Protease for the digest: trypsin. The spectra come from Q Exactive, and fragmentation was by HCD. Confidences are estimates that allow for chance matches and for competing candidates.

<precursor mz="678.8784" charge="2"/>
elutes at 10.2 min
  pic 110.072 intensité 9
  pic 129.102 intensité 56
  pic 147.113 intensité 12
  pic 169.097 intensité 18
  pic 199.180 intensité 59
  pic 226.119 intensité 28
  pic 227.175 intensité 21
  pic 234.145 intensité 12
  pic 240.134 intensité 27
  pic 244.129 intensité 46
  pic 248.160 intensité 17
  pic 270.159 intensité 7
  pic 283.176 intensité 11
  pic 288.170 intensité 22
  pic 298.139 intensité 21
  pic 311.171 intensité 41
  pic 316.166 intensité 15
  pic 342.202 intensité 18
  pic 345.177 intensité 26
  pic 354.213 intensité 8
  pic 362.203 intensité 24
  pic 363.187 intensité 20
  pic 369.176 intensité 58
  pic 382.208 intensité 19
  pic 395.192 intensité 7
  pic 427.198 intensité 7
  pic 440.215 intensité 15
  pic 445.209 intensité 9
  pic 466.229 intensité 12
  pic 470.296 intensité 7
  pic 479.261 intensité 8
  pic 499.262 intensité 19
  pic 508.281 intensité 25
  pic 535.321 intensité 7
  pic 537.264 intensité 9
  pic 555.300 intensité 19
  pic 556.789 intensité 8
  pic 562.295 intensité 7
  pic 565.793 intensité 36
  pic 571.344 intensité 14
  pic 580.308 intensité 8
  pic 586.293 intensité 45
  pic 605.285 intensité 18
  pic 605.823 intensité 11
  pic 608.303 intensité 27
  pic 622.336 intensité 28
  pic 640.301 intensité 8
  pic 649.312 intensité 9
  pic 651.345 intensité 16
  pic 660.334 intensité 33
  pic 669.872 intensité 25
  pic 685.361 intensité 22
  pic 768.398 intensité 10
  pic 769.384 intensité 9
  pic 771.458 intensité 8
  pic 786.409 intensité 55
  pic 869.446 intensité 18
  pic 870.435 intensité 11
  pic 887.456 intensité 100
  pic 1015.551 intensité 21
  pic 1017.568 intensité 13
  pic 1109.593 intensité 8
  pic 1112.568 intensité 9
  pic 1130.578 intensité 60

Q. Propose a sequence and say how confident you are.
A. {"LLDKTTVSHNTK": "99%"}

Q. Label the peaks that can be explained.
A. 887.456 y8, 1130.578 y10, 199.180 a2, 129.102 y1-H2O, 786.409 y7, 244.129 internal DK, 586.293 y5, 565.793 y10^2, 622.336 y11^2, 345.177 y3-NH3, 669.872 parent-H2O^2, 508.281 y9^2, 362.203 y3, 685.361 y6, 1015.551 y9, 227.175 b2, 555.300 b10^2, 499.262 y4, 869.446 y8-H2O, 342.202 b3, 248.160 y2, 571.344 b5, 147.113 y1, 870.435 y8-NH3, 605.823 b11^2, 768.398 y7-H2O, 1112.568 y10-H2O, 769.384 y7-NH3, 110.072 imm(H), 1109.593 b10, 556.789 y10-H2O^2, 771.458 b7, 470.296 b4

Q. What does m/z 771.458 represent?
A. You are looking at b7 at m/z 771.458, which corresponds to the first 7 residues (LLDKTTV), charge 1+.

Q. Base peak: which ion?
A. m/z 887.456 is assigned as y8, that is, the last 8 residues (TTVSHNTK), charge 1+.

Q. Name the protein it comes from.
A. NADH-cytochrome b5 reductase 1 (CYB5R1, Q9UHQ9), residues 51 to 62.